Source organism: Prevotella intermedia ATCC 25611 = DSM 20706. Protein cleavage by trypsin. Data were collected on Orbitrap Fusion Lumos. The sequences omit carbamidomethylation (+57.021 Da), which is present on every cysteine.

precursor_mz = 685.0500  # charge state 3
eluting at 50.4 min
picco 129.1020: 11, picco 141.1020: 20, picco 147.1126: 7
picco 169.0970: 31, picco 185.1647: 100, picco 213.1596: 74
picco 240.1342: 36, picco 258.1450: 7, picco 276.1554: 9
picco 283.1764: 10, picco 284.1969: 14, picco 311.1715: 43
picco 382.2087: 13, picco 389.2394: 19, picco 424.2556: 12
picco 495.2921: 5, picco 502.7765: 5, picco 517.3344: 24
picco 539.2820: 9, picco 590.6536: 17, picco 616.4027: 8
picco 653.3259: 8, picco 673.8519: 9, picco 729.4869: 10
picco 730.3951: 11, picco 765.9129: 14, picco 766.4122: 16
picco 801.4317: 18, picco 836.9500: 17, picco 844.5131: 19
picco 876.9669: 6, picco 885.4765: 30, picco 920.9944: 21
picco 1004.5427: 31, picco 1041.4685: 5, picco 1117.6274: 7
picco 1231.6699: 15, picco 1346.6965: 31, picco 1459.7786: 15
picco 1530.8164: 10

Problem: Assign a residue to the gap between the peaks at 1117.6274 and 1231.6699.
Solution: Taking the difference yields 114.0425, in agreement with asparagine (N), residue mass 114.0429.

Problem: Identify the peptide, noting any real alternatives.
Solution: VIAPAAAIDNLCDLVKLEK
Confidence: confident, 99%

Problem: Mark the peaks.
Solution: 147.1126 [y1 +K] | 276.1554 [y2 +E] | 389.2394 [y3 +L] | 517.3344 [y4 +K] | 616.4027 [y5 +V] | 729.4869 [y6 +L] | 844.5131 [y7 +D] | 1004.5427 [y8 +C] | 502.7765 [y8(2+)] | 1117.6274 [y9 +L] | 1231.6699 [y10 +N] | 1346.6965 [y11 +D] | 673.8519 [y11(2+)] | 1459.7786 [y12 +I] | 730.3951 [y12(2+)] | 1530.8164 [y13 +A] | 765.9129 [y13(2+)] | 801.4317 [y14(2+) +A] | 836.9500 [y15(2+) +A] | 885.4765 [y16(2+) +P] | 590.6536 [y16(3+)] | 920.9944 [y17(2+) +A] | 213.1596 [b2 +VI] | 284.1969 [b3 +A] | 129.1020 [y1-18] | 258.1450 [y2-18] | 876.9669 [y16-17(2+)] | 185.1647 [a2] | 141.1020 [internal AP-28] | 169.0970 [internal AP] | 240.1342 [internal APA] | 311.1715 [internal APAA] | 424.2556 [internal PAAAI] | 539.2820 [internal PAAAID] | 766.4122 [y13(2+)+i]